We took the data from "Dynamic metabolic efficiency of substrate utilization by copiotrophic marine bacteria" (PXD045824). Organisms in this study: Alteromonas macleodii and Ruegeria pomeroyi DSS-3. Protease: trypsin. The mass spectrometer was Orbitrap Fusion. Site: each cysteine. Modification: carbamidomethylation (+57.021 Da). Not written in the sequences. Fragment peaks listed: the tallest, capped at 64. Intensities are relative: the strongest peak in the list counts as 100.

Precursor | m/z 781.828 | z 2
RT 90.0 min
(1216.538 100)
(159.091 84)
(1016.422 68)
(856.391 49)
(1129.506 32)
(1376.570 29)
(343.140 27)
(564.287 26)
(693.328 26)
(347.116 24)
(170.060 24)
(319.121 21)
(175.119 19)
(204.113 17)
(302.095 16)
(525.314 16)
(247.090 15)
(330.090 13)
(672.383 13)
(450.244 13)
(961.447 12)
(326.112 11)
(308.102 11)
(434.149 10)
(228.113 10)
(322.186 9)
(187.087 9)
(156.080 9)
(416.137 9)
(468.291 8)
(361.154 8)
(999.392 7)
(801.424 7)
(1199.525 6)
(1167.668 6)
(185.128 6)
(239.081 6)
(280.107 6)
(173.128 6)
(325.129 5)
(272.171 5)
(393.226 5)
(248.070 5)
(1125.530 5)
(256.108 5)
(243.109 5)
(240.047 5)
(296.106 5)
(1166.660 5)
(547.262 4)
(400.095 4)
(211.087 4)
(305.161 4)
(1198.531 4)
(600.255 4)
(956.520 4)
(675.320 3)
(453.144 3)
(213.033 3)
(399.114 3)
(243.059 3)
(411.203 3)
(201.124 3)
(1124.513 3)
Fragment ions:
175.119	y1 +R
322.186	y2 +F
393.226	y3 +A
450.244	y4 +G
564.287	y5 +N
693.328	y6 +E
856.391	y7 +Y
1016.422	y8 +C
1129.506	y9 +L
1216.538	y10 +S
1376.570	y11 +C
347.116	b2 +WC
434.149	b3 +S
305.161	y2-17
547.262	y5-17
675.320	y6-18
999.392	y8-17
1198.531	y10-18
600.255	y10-17^2
416.137	b3-18
319.121	a2
173.128	int(SL-28)
201.124	int(SL)
243.109	int(NGA)
248.070	int(CS)
343.140	int(CSL-18)
361.154	int(CSL)
453.144	int(CYE)
159.091	immonium W
Best candidate: WCSLCYENGAFR (99%)
Modifications: only the fixed ones | Monoisotopic mass: 1561.6442 Da | Backbone bonds with an ion: 11 of 11 | Organism: Ruegeria pomeroyi | Precursor neutral mass: 1561.641 Da | Order not shown by the fragments: none
Probably mixed in: VGDNMTVNQGNSYCEFGPVRP (3+, m/z 781.01): y2 272.171, y4 468.291, y5 525.314, y6 672.383, y7 801.424, y8 961.447, y9 1124.513